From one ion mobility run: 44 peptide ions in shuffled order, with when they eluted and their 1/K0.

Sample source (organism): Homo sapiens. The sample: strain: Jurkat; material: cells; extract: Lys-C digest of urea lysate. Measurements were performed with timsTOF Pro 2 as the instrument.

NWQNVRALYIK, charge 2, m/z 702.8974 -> 1/K0 1.012, RT 30.5 min
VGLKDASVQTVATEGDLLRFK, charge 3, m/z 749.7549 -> 1/K0 1.042, RT 35.6 min
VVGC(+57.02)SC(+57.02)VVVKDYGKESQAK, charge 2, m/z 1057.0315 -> 1/K0 1.239, RT 20.9 min
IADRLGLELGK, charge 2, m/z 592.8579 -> 1/K0 0.946, RT 28.7 min
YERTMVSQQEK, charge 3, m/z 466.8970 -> 1/K0 0.769, RT 15.3 min
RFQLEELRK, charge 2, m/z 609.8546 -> 1/K0 0.923, RT 23.2 min
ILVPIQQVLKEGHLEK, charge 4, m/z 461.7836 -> 1/K0 0.776, RT 36.7 min
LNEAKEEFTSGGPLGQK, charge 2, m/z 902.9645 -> 1/K0 1.095, RT 25.0 min
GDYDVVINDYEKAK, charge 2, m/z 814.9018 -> 1/K0 1.116, RT 29.1 min
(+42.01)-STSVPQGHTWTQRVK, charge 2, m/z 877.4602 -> 1/K0 1.122, RT 22.5 min
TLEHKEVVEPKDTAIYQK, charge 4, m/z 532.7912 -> 1/K0 0.848, RT 20.1 min
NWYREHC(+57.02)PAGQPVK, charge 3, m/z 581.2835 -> 1/K0 0.831, RT 19.0 min
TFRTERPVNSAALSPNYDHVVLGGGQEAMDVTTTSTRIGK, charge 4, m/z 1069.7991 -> 1/K0 1.233, RT 31.7 min
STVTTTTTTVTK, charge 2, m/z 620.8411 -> 1/K0 0.916, RT 17.4 min
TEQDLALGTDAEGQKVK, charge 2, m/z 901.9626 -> 1/K0 1.130, RT 22.9 min
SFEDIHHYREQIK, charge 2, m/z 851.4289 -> 1/K0 1.066, RT 21.6 min
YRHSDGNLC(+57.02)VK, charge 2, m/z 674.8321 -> 1/K0 0.929, RT 14.3 min
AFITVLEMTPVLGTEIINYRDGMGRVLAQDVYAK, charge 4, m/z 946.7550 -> 1/K0 1.171, RT 53.2 min
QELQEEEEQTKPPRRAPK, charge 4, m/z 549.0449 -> 1/K0 0.853, RT 15.9 min
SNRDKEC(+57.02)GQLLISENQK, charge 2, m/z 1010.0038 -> 1/K0 1.137, RT 20.2 min
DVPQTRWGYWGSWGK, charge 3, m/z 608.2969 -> 1/K0 0.803, RT 37.7 min
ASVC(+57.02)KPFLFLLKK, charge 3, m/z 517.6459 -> 1/K0 0.812, RT 34.7 min
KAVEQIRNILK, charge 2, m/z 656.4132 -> 1/K0 0.993, RT 23.5 min
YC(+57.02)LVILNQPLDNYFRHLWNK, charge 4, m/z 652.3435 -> 1/K0 0.895, RT 47.7 min
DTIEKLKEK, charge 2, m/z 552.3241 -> 1/K0 0.888, RT 16.7 min
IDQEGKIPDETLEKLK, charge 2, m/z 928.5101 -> 1/K0 1.131, RT 26.9 min
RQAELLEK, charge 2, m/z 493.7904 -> 1/K0 0.858, RT 17.1 min
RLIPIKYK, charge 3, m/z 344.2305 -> 1/K0 0.723, RT 21.6 min
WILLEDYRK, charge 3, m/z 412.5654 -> 1/K0 0.744, RT 33.9 min
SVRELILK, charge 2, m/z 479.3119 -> 1/K0 0.824, RT 24.7 min
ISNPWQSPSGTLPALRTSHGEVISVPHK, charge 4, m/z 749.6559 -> 1/K0 1.002, RT 32.8 min
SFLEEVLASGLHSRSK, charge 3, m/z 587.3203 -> 1/K0 0.865, RT 38.9 min
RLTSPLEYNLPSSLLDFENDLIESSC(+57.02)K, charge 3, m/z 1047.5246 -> 1/K0 1.056, RT 52.0 min
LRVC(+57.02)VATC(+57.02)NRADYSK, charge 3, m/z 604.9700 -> 1/K0 0.881, RT 20.3 min
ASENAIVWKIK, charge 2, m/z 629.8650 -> 1/K0 0.987, RT 28.6 min
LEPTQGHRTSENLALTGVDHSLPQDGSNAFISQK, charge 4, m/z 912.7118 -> 1/K0 1.103, RT 30.3 min
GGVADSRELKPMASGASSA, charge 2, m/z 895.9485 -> 1/K0 1.127, RT 22.2 min
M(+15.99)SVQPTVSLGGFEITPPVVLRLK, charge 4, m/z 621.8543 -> 1/K0 0.937, RT 45.8 min
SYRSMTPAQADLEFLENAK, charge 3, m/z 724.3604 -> 1/K0 0.990, RT 36.8 min
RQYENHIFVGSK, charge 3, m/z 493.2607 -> 1/K0 0.828, RT 19.3 min
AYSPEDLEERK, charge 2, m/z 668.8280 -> 1/K0 0.958, RT 21.7 min
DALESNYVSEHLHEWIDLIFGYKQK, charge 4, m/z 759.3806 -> 1/K0 0.959, RT 54.2 min
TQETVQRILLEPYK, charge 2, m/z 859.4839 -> 1/K0 1.108, RT 31.8 min
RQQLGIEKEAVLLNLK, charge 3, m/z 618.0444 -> 1/K0 0.915, RT 32.1 min